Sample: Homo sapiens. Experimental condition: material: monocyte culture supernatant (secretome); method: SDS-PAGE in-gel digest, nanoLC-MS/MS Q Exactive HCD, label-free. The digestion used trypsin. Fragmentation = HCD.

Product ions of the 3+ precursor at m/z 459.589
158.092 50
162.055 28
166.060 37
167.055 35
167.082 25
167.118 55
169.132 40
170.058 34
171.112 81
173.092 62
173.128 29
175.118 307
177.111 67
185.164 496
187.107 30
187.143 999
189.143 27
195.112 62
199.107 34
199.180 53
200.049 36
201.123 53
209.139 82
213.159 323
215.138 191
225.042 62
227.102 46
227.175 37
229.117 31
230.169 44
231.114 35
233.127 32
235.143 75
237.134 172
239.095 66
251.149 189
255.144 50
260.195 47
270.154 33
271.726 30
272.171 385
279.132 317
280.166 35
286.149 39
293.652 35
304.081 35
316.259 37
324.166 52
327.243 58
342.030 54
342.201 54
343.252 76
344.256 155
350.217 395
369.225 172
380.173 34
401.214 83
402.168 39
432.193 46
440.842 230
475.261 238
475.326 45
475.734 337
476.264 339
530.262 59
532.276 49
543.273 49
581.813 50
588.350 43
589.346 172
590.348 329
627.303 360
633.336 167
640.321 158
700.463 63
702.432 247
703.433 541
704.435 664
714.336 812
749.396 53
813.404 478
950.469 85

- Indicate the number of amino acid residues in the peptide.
  The peptide has 12 residues.

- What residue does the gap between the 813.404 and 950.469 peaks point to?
  The peaks are 137.065 apart, matching histidine (H) with residue mass 137.059.

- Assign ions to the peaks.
  y1 +R at 175.118; y2 +P at 272.171; y3 +E at 401.214; y4 +E at 530.262; y5 +P at 627.303; y6 +S at 714.336; y7 +V at 813.404; y8 +H at 950.469; y8 2+ at 475.734; y9 2+ +L at 532.276; y10 2+ +V at 581.813; b2 +TI at 215.138; y1-NH3 at 158.092; y2-NH3 at 255.144; a2 at 187.143; int. HVS at 324.166; int. VLH at 350.217

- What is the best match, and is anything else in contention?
  TIVLHVSPEEPR - very strong

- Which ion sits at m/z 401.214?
  Peak m/z 401.214 -> y3: the last 3 residues (EPR), charge 1+.

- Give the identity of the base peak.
  The identity of the m/z 187.143 peak is a2: the first 2 residues (TI), charge 1+, minus CO.